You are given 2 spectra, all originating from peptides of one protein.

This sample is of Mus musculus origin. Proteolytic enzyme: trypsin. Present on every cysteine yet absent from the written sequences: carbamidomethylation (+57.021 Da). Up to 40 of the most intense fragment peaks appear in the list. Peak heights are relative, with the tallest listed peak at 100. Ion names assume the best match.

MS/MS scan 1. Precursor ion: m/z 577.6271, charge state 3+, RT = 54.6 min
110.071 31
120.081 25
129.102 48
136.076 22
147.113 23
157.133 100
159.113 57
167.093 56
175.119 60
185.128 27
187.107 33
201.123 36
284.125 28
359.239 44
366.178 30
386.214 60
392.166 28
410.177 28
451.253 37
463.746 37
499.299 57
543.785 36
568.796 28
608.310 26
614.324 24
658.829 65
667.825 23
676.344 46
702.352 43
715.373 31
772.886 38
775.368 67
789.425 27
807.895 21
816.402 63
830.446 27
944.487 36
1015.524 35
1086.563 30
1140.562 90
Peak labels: y1 = 175.119, y3 = 359.239, y6 = 702.352, y7 = 830.446, y8 = 944.487, y9 = 1015.524, y10 = 1086.563, y10++ = 543.785, y11++ = 608.310, y12++ = 658.829, y13++ = 715.373, y14++ = 772.886, y15++ = 816.402, b2 = 187.107, y8-H2O++ = 463.746, y15-NH3++ = 807.895, b3-H2O = 284.125, a2 = 159.113, int(AL-CO) = 157.133, int(AL) = 185.128
What it could be:
#1 VSDLTQ[Deamidated]AANKNNDALR, confident

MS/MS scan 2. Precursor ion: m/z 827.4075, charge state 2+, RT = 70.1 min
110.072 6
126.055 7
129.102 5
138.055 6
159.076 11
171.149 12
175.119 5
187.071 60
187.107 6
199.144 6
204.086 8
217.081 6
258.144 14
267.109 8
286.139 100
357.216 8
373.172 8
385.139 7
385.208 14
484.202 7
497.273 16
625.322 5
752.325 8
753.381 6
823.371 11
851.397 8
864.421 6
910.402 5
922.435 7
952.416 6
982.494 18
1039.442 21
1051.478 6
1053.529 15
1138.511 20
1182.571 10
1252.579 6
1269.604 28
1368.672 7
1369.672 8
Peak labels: y4 = 497.273, y6 = 753.381, y8 = 982.494, y9 = 1053.529, y10 = 1182.571, y11 = 1269.604, y12 = 1368.672, b2 = 187.071, b3 = 286.139, b4 = 385.208, y7-NH3 = 864.421, y11-NH3 = 1252.579, a2 = 159.076, a3 = 258.144, int(VV-CO) = 171.149, int(VS) = 187.107, int(VV) = 199.144, int(SE) = 217.081, int(HE) = 267.109, H immonium = 110.072, y12 isotope = 1369.672
What it could be:
#1 GEVVSEATQQQHEVL, confident

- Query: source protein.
  Desmin (Des, P31001).

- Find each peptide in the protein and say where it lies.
  VSDLTQAANKNNDALR (299-314), GEVVSEATQQQHEVL (455-469).

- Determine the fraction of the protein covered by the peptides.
  The peptides cover 31 of the 469 residues, i.e. 7%.